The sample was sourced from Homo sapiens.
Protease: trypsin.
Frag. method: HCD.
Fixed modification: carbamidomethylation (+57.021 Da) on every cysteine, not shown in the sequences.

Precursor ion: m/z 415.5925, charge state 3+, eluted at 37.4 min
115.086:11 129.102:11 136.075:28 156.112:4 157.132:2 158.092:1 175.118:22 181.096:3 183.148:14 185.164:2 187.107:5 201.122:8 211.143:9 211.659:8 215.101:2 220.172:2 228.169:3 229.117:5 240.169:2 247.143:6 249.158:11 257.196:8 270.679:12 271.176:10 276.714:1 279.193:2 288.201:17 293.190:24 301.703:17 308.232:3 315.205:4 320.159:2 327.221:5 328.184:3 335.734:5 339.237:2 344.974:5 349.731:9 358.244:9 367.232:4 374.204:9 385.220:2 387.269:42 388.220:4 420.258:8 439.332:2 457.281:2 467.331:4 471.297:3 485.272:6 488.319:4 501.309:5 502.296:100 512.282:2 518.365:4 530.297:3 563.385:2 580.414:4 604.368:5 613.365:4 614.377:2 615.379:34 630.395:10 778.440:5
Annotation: 175.118 [y1], 288.201 [y2], 387.269 [y3], 502.296 [y4], 615.379 [y5], 778.440 [y6], 257.196 [b2], 129.102 [b2++], 467.331 [b4], 630.395 [b5], 158.092 [y1-NH3], 271.176 [y2-NH3], 485.272 [y4-NH3], 240.169 [b2-NH3], 613.365 [b5-NH3], 183.148 [int. PI-CO], 187.107 [int. N[Deamidated]V-CO], 201.122 [int. IN[Deamidated]-CO], 211.143 [int. PI], 215.101 [int. N[Deamidated]V], 229.117 [int. IN[Deamidated]], 328.184 [int. IN[Deamidated]V], 339.237 [int. KPI], 374.204 [int. PIY], 136.075 [Imm-Y]
Ranking: {"KKPIYIN[Deamidated]VIR": "secure, 99%"}
PTMs: deamidation on N7
Share of listed intensity explained: 64%
Protein: Heparan sulfate 2-O-sulfotransferase 1 (HS2ST1, Q7LGA3)
Protein positions: 155-164
Residues the ladder does not order: P3-I4